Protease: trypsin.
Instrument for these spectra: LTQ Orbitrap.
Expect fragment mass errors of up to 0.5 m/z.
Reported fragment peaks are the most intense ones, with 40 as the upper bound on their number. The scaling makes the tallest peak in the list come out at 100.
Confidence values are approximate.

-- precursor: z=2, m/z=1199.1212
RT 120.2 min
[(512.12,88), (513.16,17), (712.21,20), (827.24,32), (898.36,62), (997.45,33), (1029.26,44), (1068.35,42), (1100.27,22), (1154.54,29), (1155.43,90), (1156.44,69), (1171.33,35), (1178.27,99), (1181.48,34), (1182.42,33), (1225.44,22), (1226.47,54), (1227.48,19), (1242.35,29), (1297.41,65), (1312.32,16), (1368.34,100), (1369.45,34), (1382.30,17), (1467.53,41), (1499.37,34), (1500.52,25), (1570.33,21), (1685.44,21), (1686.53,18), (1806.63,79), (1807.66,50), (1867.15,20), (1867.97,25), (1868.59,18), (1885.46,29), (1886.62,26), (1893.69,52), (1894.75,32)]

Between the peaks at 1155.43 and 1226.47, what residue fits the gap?
They sit 71.04 apart, and that matches alanine (A) (residue mass 71.04).

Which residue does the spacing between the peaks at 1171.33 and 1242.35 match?
The spacing comes out at 71.02. That corresponds to alanine (A), residue mass 71.04.

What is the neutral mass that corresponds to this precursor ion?
2396.228 Da, from (m/z − 1.00728) × 2.

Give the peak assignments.
512.12 [y(4)] | 513.16 [y(4) iso1] | 712.21 [y(6)] | 827.24 [y(7)] | 898.36 [y(8)] | 997.45 [y(9)] | 1029.26 [b(9)] | 1068.35 [y(10)] | 1100.27 [b(10)] | 1155.43 [y(11)] | 1156.44 [y(11) iso1] | 1171.33 [b(11)] | 1225.44 [b(12)-NH3] | 1226.47 [y(12)] | 1227.48 [y(12) iso1] | 1242.35 [b(12)] | 1297.41 [y(13)] | 1312.32 [b(13)-NH3] | 1368.34 [y(14)] | 1369.45 [y(14) iso1] | 1382.30 [b(14)-H2O] | 1467.53 [y(15)] | 1499.37 [b(15)] | 1500.52 [b(15) iso1] | 1570.33 [b(16)] | 1685.44 [b(17)] | 1686.53 [b(17) iso1] | 1806.63 [y(18)] | 1807.66 [y(18) iso1] | 1868.59 [b(19)-NH3] | 1885.46 [b(19)] | 1886.62 [b(19) iso1] | 1893.69 [y(19)] | 1894.75 [y(19) iso1]

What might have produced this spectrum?
1. NEFLSPELVAAASAVADSLPFDK[Label:13C(6)] - 99%

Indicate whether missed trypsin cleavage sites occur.
No site was missed.

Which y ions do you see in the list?
y4, y6, y7, y8, y9, y10, y11, y12, y13, y14, y15, y18 and y19.